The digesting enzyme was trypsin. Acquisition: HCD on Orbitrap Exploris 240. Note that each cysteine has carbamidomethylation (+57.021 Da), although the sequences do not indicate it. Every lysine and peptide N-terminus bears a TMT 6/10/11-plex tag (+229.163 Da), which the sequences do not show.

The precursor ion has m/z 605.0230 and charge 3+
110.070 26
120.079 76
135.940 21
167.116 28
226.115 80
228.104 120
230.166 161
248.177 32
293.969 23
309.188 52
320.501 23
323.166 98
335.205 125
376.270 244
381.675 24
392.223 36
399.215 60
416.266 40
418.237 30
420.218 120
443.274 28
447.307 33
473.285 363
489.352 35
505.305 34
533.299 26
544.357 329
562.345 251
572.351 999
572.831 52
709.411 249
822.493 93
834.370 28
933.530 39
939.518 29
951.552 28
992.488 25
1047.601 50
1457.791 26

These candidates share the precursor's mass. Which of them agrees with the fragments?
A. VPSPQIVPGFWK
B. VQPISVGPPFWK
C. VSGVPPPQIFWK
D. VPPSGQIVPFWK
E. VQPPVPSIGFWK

VSGVPPPQIFWK, option C. In terms of matched b and y ions, the counts are 3 for A, 3 for B, 9 for C, 3 for D and 3 for E.

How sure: 0.99
Annotated peaks:
- 376.270: y1
- 562.345: y2
- 709.411: y3
- 822.493: y4
- 1047.601: y6
- 572.831: y7^2+
- 416.266: b2
- 473.285: b3
- 572.351: b4
- 933.530: y5-NH3
- 544.357: a4
- 226.115: PQ internal
- 323.166: PPQ internal
- 420.218: PPPQ internal
- 533.299: PPPQI internal
- 120.079: F immonium
- 230.166: whole tag